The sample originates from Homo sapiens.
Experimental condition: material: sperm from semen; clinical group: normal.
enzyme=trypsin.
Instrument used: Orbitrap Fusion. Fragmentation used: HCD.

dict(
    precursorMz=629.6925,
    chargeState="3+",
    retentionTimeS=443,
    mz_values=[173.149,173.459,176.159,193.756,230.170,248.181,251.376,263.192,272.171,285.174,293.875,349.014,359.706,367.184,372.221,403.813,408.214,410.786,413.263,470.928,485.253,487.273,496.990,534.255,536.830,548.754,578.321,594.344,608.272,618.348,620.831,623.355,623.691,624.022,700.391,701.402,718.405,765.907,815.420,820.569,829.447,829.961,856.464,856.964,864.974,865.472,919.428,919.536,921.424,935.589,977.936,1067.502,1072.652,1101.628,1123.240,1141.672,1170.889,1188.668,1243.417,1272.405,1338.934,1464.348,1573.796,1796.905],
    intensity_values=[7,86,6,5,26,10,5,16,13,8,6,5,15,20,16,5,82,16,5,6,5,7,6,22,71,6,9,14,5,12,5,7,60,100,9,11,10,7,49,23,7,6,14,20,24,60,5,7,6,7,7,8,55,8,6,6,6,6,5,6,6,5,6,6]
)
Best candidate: [+229.1629]-QEGRDHDK[+229.1629]SK[+229.1629]
Reliability: 98%
Theoretical neutral mass: 1886.0579 Da; Error: -1.2 ppm; Matched intensity: 50%; Bond coverage: 5 of 9; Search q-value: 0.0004; Observed mass: 1886.056 Da; Order not shown by the fragments: Q1-E2, G3-R4, K8-K10
Ion assignments: 624.022 is p-NH3(3+), 408.214 is b5(2+), 536.830 is y5(2+), 623.691 is p-H2O(3+), 1072.652 is y5, 815.420 is b5, 230.170 is whole tag, 820.569 is y3, 534.255 is b7(2+), 410.786 is y3(2+), 594.344 is y6(2+), 700.391 is b4, 1067.502 is b7, 935.589 is y4, 487.273 is b2